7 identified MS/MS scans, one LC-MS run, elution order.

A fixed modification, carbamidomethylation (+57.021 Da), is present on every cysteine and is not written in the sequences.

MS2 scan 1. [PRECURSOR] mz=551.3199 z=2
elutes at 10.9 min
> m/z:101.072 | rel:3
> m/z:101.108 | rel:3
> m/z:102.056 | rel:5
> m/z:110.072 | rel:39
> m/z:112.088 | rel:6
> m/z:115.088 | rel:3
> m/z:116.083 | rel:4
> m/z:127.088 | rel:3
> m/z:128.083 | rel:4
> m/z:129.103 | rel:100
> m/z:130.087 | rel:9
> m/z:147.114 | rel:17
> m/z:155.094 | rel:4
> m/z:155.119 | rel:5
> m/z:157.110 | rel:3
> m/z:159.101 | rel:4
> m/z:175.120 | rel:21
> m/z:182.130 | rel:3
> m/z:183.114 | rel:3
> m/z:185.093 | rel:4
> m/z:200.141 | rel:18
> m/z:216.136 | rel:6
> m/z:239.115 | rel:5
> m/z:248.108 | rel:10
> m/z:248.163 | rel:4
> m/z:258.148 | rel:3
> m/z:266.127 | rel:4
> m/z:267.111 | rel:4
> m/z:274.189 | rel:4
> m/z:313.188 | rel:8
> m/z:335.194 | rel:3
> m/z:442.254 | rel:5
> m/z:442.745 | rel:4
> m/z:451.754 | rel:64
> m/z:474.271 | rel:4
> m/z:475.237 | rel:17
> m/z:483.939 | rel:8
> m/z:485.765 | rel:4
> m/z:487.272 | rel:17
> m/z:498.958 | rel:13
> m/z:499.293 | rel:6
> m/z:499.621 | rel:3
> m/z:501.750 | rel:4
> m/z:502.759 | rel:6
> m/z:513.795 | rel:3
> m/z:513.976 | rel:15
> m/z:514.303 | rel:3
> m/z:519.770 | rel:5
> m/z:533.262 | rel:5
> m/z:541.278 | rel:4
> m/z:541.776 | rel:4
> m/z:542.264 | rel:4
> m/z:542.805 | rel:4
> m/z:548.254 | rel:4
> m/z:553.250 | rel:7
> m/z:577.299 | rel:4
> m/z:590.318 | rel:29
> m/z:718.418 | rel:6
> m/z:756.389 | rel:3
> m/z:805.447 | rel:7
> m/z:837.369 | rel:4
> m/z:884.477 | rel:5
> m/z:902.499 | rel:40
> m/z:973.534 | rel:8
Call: KAPSKPSASTK
How sure: 99%
Other possibilities: none close
What each peak is:
a1	101.108
y1-H2O	129.103
y1-NH3	130.087
y1	147.114
b2-H2O	182.130
b2-NH3	183.114
b2	200.141
y2	248.163
int(PSK)	313.188
y3	335.194
y9-H2O++	442.745
y9++	451.754
y10++	487.272
prec-NH3++	542.805
y6	590.318
y7	718.418
y8	805.447
y9	902.499
y10	973.534

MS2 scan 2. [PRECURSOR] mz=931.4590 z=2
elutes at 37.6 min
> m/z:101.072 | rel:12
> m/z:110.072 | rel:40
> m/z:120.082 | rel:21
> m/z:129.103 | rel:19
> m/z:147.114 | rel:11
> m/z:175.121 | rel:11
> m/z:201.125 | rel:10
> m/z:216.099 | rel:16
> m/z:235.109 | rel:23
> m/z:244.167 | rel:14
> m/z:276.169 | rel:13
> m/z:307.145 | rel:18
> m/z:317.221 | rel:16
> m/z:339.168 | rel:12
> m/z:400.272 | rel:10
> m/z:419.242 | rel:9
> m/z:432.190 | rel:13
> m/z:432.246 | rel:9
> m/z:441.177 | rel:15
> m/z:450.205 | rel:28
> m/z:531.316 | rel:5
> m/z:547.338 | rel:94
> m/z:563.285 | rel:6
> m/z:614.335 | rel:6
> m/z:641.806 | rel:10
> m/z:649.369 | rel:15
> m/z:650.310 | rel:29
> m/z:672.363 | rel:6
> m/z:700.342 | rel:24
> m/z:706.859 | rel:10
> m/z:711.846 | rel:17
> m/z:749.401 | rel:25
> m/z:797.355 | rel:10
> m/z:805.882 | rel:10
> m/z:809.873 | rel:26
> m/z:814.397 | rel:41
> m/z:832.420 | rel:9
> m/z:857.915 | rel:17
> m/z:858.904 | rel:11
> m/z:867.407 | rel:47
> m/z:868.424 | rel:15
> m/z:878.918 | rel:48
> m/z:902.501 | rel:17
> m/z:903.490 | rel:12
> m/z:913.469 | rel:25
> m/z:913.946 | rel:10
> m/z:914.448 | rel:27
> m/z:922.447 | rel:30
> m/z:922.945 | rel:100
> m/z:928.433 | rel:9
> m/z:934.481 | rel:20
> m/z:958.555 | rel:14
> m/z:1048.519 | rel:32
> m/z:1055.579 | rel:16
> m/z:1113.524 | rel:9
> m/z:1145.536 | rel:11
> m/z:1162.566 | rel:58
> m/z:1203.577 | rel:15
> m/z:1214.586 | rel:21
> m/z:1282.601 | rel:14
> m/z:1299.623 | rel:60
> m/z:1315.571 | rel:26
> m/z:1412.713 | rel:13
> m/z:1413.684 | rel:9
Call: FSSQIHNNGQSDFRPK
How sure: 99%
Other possibilities: none close
What each peak is:
Imm-Q	101.072
Imm-H	110.072
Imm-F	120.082
y1-H2O	129.103
y1	147.114
int(SQ)	216.099
b2	235.109
y2	244.167
y3	400.272
b4-H2O	432.190
b4	450.205
y4	547.338
b5	563.285
y11-NH3++	641.806
y11++	650.310
b6	700.342
y12++	706.859
y6	749.401
b7-NH3	797.355
y14-NH3++	805.882
b14++	809.873
b7	814.397
y15++	857.915
prec-H2O++	922.447
prec-NH3++	922.945
b8	928.433
y8	934.481
y9	1048.519
b10	1113.524
y10-NH3	1145.536
y10	1162.566
y11-NH3	1282.601
y11	1299.623
b12	1315.571
y12	1412.713

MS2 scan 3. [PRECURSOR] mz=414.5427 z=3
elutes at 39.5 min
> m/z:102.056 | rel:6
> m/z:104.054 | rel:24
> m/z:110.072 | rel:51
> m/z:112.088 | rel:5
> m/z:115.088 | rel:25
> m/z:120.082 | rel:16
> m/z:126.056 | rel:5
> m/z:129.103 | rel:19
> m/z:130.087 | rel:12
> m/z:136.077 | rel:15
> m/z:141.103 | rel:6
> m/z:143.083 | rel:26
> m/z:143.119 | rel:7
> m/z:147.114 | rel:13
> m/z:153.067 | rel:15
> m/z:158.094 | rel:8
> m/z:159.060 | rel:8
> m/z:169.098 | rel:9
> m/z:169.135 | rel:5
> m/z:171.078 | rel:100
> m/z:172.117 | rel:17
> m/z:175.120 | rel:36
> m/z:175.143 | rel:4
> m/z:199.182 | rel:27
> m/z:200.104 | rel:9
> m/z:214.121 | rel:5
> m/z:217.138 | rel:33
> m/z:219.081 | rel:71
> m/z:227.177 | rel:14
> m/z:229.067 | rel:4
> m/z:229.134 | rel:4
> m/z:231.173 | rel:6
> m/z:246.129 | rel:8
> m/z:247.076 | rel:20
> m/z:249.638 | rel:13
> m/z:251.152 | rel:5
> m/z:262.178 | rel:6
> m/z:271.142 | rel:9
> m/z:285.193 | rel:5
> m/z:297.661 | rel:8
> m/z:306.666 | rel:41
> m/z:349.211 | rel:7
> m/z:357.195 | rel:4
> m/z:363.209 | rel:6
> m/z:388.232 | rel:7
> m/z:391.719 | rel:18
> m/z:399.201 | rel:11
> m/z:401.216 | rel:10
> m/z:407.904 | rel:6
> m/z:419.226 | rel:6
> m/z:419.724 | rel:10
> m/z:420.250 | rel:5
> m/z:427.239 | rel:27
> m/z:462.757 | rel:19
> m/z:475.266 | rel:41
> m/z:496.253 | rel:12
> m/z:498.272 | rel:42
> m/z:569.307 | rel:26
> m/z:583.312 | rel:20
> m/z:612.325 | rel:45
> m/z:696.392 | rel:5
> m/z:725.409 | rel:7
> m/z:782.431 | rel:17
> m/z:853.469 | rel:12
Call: DMAAAGLHSNVR
How sure: 99%
Other possibilities: none close
What each peak is:
Imm-M	104.054
Imm-H	110.072
Imm-R-NH3	112.088
int(AA-CO)	115.088
int(AA)	143.083
y1-NH3	158.094
y1	175.120
int(AAG)	200.104
int(NV)	214.121
a2	219.081
b2-H2O	229.067
y4-H2O++	229.134
b2	247.076
int(LH)	251.152
int(AAAG)	271.142
y5-H2O++	297.661
y5++	306.666
y6++	363.209
y3	388.232
y7++	391.719
y8++	427.239
y9++	462.757
y4	475.266
y10++	498.272
y5	612.325
y6	725.409
y7	782.431
y8	853.469

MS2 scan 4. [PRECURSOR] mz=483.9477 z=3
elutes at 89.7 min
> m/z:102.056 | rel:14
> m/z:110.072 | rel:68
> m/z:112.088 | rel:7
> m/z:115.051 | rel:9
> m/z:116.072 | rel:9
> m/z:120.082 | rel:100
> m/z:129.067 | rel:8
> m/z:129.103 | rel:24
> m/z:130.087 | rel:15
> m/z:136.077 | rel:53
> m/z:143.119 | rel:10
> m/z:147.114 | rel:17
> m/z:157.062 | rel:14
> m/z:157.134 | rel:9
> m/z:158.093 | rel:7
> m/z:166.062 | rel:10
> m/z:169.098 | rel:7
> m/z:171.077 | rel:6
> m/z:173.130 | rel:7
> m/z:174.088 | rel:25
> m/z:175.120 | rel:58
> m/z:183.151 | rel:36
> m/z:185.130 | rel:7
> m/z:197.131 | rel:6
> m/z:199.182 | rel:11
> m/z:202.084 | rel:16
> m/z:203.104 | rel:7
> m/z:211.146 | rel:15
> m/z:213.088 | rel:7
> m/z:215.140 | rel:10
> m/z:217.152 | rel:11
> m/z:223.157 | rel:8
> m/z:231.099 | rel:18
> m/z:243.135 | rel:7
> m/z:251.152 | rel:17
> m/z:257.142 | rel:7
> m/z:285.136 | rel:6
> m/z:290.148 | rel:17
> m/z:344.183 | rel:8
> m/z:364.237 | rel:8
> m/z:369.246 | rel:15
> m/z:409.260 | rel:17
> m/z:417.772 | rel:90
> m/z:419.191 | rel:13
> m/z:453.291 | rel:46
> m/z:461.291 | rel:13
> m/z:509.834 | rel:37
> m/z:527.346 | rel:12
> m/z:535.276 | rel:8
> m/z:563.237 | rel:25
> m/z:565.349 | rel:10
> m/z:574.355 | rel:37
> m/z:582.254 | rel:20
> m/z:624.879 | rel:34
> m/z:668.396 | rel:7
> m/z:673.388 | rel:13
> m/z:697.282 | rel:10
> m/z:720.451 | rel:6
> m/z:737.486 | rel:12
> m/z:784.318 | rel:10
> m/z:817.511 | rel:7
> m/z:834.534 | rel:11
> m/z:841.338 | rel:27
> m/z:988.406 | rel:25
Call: NSTELAPPLPVRR
How sure: 99%
Other possibilities: none close
What each peak is:
Imm-E	102.056
Imm-R-NH3	112.088
y1-NH3	158.093
a2	174.088
y1	175.120
b2	202.084
int(TEL)	344.183
y6++	369.246
y7-NH3++	409.260
y7++	417.772
y8++	453.291
y9++	509.834
y4	527.346
y10-H2O++	565.349
y10++	574.355
y11++	624.879
y12++	668.396
y6-NH3	720.451
y6	737.486
y7-NH3	817.511
y7	834.534

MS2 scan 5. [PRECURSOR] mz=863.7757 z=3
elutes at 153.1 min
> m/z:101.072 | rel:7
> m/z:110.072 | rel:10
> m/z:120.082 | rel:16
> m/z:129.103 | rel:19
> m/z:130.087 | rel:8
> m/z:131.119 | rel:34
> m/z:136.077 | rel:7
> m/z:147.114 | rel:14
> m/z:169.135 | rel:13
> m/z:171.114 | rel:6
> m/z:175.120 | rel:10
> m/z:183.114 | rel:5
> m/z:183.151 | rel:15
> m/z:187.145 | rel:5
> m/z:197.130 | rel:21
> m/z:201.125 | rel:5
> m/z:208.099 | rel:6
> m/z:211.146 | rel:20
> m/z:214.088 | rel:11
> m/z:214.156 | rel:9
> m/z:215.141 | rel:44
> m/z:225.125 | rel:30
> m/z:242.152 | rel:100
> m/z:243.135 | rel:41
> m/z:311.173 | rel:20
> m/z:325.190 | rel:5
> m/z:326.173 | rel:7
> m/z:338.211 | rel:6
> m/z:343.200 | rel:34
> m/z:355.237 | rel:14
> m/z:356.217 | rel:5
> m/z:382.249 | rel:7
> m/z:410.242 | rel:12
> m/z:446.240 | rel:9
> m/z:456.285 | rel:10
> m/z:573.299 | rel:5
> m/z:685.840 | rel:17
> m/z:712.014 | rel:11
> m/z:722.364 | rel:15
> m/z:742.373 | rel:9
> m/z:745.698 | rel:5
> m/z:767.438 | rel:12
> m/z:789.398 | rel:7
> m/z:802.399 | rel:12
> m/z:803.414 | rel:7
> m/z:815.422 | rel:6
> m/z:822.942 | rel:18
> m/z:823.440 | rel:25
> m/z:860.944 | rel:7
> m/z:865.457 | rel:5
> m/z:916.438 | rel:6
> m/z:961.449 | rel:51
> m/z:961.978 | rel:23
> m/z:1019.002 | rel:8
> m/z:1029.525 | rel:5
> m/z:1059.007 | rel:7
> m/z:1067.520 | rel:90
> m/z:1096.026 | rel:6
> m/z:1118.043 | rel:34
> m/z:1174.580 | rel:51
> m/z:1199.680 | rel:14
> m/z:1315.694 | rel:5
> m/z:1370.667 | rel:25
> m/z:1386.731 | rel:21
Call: LQITPDSNGEQFSSLIQREPSSR
How sure: 90%
Other possibilities: none close
What each peak is:
Imm-Q	101.072
Imm-F	120.082
y1	175.120
a2	214.156
b2-NH3	225.125
b2	242.152
int(QIT-H2O)	325.190
b3-NH3	338.211
int(QIT)	343.200
b3	355.237
y4	446.240
b4	456.285
y20+++	745.698
y15++	860.944
y18++	1019.002
y19-NH3++	1059.007
y19++	1067.520
y20++	1118.043
y21++	1174.580

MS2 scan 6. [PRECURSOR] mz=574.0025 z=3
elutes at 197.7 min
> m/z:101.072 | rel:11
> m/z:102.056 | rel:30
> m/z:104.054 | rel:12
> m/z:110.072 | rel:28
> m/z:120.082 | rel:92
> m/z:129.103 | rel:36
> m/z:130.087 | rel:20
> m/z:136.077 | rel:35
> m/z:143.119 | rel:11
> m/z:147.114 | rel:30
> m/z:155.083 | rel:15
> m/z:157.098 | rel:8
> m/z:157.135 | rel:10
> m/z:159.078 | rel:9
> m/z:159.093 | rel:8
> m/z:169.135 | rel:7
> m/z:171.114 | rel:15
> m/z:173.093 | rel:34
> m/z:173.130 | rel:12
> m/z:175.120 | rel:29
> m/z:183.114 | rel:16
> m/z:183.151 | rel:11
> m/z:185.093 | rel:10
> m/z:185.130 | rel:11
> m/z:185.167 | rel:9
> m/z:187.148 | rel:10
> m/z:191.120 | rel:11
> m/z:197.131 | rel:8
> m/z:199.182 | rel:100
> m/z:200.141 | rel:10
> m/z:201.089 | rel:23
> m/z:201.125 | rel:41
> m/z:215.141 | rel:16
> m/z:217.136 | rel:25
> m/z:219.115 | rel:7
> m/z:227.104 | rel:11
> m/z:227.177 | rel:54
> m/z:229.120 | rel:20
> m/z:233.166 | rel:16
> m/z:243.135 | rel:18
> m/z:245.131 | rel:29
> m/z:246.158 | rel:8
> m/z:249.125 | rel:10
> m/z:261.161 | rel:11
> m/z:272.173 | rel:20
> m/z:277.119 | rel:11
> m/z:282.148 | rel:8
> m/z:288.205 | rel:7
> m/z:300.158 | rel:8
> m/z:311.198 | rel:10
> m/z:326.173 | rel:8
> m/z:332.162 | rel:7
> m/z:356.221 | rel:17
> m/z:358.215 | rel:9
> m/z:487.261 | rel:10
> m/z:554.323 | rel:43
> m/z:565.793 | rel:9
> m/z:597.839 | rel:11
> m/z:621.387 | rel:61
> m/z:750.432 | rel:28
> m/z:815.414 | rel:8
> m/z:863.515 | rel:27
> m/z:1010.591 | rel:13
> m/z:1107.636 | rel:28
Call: LLQ[Deamidated]VASPFLEPHLVR
How sure: 98%
Other possibilities: none close
What each peak is:
Imm-E	102.056
Imm-H	110.072
Imm-F	120.082
int(VA-CO)	143.119
int(SP-CO)	157.098
int(AS)	159.078
int(VA)	171.114
y1	175.120
int(SP)	185.093
a2	199.182
int(Q[Deamidated]V-CO)	201.125
int(LQ[Deamidated]-CO)	215.141
int(PF-CO)	217.136
int(EP)	227.104
b2	227.177
int(Q[Deamidated]V)	229.120
int(FL-CO)	233.166
int(LQ[Deamidated])	243.135
int(PF)	245.131
int(FL)	261.161
int(Q[Deamidated]VA)	300.158
y5++	311.198
int(SPF)	332.162
b3	356.221
int(PFL)	358.215
int(PFLE)	487.261
y9++	554.323
y10++	597.839
y5	621.387
y6	750.432
y7	863.515
y8	1010.591
y9	1107.636

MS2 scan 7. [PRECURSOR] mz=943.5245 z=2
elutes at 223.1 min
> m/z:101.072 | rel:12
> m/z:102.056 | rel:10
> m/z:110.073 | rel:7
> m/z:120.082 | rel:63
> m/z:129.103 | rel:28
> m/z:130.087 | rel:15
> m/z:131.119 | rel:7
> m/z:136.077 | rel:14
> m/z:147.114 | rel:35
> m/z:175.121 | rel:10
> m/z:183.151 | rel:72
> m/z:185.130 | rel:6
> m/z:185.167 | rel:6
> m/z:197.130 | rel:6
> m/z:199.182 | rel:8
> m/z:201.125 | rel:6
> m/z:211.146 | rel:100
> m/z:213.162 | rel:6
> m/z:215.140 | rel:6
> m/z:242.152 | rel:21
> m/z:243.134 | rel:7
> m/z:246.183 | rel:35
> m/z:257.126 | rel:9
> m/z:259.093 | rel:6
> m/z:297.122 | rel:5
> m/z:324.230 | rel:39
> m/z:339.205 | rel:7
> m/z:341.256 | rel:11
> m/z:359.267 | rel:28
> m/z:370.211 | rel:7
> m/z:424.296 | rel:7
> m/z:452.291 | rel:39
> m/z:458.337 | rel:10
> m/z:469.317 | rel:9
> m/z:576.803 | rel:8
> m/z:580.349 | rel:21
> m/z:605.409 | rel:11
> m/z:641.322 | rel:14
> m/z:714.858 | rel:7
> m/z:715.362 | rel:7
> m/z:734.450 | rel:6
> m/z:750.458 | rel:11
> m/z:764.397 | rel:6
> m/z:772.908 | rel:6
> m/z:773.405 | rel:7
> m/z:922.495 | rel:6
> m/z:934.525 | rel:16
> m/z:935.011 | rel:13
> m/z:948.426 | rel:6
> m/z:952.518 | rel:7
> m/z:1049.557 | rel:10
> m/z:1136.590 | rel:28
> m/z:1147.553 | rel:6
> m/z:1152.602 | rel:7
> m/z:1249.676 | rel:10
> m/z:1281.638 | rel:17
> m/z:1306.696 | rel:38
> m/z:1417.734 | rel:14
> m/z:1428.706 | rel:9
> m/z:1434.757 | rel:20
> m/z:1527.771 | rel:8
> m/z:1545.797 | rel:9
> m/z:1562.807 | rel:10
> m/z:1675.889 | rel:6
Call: PLLQQGLSDAEEFVIVK
How sure: 99%
Other possibilities: none close
What each peak is:
Imm-Q	101.072
Imm-E	102.056
Imm-F	120.082
y1-H2O	129.103
y1-NH3	130.087
y1	147.114
a2	183.151
int(VI-CO)	185.167
int(LS)	201.125
b2	211.146
int(VI)	213.162
int(LQ)	242.152
y2	246.183
int(QQ)	257.126
int(EE)	259.093
b3	324.230
y3-H2O	341.256
y3	359.267
int(LQQ)	370.211
a4	424.296
b4	452.291
y4	458.337
b5	580.349
y5	605.409
y6	734.450
b7	750.458
y14-H2O++	772.908
y14-NH3++	773.405
y8	934.525
prec-NH3++	935.011
b9	952.518
y9	1049.557
y10	1136.590
b11	1152.602
y11	1249.676
b12	1281.638
y12	1306.696
y13-NH3	1417.734
b13	1428.706
y13	1434.757
b14	1527.771
y14-NH3	1545.797
y14	1562.807
y15	1675.889

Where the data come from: The sample comes from Homo sapiens. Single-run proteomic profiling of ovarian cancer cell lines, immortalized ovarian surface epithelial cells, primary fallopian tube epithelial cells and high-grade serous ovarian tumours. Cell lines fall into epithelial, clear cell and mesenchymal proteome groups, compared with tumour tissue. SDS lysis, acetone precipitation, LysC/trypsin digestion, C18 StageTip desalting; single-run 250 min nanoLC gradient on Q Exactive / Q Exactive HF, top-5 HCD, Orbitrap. Sample details: material: cell line; strain: IOSE397. enzyme=trypsin. How were the ions fragmented? By HCD.